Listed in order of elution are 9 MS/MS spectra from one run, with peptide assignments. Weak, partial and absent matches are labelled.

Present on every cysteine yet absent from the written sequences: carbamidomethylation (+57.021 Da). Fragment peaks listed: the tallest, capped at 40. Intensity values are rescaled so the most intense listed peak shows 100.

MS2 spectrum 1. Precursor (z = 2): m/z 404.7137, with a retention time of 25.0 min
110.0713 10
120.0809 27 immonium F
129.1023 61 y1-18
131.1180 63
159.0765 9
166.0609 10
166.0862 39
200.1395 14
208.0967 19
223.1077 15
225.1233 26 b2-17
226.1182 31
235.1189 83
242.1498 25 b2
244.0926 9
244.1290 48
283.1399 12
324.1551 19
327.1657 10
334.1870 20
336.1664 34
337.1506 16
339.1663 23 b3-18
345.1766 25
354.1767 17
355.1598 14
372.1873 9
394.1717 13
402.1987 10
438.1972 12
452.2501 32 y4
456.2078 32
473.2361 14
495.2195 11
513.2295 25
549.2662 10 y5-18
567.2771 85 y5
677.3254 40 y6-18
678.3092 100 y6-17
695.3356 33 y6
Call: LQDFASK
Probability: 0.25
Could also be: LQMTSTK - 0.10; QLDFASK - 0.05

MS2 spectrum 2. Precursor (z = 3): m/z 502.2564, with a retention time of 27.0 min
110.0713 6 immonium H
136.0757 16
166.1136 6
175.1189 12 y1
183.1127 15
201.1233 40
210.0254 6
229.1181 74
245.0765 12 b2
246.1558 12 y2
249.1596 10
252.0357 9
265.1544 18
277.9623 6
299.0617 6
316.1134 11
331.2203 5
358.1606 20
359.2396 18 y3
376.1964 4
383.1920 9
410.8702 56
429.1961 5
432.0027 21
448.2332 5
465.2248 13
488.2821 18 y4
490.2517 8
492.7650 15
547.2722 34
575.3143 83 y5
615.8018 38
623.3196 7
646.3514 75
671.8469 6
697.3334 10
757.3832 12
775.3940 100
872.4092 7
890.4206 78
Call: EDHMRFISELAR with an M+1 precursor
Probability: 0.90
Modifications: none
Elemental formula: C64H102N20O20S
Intensity explained: 18%

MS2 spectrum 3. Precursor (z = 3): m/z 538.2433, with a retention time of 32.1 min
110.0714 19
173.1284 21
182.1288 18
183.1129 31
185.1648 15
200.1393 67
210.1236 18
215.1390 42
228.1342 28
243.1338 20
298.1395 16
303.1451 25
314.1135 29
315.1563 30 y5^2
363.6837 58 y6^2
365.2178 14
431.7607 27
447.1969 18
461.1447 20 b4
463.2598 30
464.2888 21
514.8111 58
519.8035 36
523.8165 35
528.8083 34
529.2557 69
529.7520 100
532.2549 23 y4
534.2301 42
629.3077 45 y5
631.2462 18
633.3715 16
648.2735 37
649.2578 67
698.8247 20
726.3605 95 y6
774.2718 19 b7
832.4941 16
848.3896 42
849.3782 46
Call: CADNPSELPPPMER
Probability: 0.90
Modifications: only the fixed ones
Elemental formula: C66H105N19O24S2
Precursor mass error: +3.7 ppm
Intensity explained: 21%
Specificity: one end was not made by the enzyme

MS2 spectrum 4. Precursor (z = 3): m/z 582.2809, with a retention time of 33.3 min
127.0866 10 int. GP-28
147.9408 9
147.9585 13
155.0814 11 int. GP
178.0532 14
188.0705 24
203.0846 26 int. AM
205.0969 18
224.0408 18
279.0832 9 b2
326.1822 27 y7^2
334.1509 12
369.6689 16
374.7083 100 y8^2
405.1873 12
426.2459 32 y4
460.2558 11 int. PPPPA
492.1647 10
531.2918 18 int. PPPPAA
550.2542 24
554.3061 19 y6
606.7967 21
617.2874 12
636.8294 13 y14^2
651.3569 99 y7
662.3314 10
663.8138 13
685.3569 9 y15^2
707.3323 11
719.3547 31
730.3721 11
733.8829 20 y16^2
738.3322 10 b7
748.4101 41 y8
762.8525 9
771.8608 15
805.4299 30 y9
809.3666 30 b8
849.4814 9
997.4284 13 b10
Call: M(+15.99)MPPPPAAMGPPGAPPGR
Probability: 0.80
Could also be: MM(+15.99)PPPPAAMGPPGAPPGR - 0.20
The site of the modification is ambiguous.

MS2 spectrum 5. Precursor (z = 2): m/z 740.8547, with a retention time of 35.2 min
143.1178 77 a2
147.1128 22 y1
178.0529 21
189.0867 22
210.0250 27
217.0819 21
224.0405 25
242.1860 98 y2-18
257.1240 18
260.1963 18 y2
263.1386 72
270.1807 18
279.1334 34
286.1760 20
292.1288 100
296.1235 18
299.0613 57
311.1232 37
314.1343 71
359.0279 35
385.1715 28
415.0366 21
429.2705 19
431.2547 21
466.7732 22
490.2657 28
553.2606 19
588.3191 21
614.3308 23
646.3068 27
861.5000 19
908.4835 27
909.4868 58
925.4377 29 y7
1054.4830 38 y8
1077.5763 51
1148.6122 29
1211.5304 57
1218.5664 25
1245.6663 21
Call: GLQQQ(+0.98)NSDWYLK
Probability: 0.50

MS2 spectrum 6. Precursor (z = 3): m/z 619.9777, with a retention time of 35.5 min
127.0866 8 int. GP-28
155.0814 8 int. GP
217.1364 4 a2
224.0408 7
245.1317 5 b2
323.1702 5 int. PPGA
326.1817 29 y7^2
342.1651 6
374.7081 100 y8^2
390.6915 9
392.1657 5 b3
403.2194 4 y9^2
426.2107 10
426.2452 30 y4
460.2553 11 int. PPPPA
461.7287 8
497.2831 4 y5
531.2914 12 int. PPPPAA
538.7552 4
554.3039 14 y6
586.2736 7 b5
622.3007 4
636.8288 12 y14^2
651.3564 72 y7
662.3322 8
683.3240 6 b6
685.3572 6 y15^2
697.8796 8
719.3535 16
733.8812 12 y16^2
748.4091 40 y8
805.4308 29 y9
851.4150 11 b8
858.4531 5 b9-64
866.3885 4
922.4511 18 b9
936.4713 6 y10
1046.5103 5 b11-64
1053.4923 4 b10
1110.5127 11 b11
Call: LMM(+15.99)PPPPAAMGPPGAPPGR
Probability: 0.95
Modifications: oxidation on M3
Elemental formula: C82H132N22O21S3
Precursor mass error: +0.7 ppm
Intensity explained: 85%
Specificity: one end was not made by the enzyme

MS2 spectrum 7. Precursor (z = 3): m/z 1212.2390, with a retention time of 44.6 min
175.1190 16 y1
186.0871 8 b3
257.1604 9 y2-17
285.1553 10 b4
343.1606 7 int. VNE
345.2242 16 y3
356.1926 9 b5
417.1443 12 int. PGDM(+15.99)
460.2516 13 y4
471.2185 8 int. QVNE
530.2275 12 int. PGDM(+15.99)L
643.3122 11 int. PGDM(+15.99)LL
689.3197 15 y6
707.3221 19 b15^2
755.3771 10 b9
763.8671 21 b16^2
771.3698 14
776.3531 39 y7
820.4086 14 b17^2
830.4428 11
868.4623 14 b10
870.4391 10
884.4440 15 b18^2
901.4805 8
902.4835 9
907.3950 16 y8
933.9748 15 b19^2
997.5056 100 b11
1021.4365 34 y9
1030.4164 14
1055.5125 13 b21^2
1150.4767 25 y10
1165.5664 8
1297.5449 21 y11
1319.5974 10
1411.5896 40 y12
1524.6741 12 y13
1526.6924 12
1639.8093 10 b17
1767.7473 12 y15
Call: GGAVAADGRIEPGDM(+15.99)LLQVNEINFENMSNDDAVR with an M+1 precursor
Probability: 0.85
Could also be: GGAVAADGRIEP(+15.99)GDMLLQVNEINFENMSNDDAVR with an M+1 precursor - 0.10
The site of the modification is ambiguous.
Modifications: oxidation on M15
Elemental formula: C150H241N45O56S2
Intensity explained: 86%

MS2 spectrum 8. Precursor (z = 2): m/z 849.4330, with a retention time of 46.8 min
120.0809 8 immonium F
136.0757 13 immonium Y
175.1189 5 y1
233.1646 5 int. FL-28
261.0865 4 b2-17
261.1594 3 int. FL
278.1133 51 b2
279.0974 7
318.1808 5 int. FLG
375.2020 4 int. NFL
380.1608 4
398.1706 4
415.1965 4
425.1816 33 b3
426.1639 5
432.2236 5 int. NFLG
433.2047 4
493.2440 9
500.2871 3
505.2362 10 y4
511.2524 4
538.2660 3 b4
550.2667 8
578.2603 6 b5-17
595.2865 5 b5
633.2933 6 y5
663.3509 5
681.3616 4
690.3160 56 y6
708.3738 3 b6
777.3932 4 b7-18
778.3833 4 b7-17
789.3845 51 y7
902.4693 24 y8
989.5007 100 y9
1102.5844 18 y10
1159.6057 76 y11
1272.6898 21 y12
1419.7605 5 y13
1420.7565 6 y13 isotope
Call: YNFLGISIVGQSNER with an M+1 precursor
Probability: 0.90
Modifications: none
Elemental formula: C75H117N21O24
Intensity explained: 90%

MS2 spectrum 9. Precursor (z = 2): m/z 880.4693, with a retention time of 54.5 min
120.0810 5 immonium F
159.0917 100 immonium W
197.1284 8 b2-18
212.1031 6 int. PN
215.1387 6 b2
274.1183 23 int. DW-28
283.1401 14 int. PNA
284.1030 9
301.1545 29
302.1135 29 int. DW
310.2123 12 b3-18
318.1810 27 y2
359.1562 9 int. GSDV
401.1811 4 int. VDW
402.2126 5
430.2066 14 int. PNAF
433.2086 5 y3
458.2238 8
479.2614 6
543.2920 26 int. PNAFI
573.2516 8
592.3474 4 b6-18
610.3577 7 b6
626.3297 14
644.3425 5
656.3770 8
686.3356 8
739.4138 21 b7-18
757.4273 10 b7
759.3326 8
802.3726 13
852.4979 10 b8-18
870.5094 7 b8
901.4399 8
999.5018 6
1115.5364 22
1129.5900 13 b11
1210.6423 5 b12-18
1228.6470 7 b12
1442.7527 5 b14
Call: ITIPNAFIGSDVVDWL
Probability: 0.50
Could also be: ITIPNAFLGSDVVDWL - 0.50
These differ only by I and L, which have the same mass.

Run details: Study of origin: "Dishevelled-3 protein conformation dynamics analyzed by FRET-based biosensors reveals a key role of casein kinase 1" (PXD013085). The sample was sourced from Homo sapiens. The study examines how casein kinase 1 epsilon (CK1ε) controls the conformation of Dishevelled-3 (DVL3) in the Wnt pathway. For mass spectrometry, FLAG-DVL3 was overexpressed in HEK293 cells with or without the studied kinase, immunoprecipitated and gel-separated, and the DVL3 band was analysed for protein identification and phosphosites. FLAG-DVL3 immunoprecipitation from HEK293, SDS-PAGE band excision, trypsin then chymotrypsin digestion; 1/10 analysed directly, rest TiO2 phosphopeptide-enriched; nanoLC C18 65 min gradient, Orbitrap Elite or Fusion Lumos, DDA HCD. Recorded for this sample: strain: HEK293; material: immunoprecipitated FLAG-DVL3 gel band from cells; genotype: FLAG-DVL3 overexpression; extract: in-gel trypsin/chymotrypsin digest, unenriched; method: nanoLC-MS/MS DDA HCD, 65 min gradient. The proteins had been digested by trypsin. Fragmentation mode: HCD.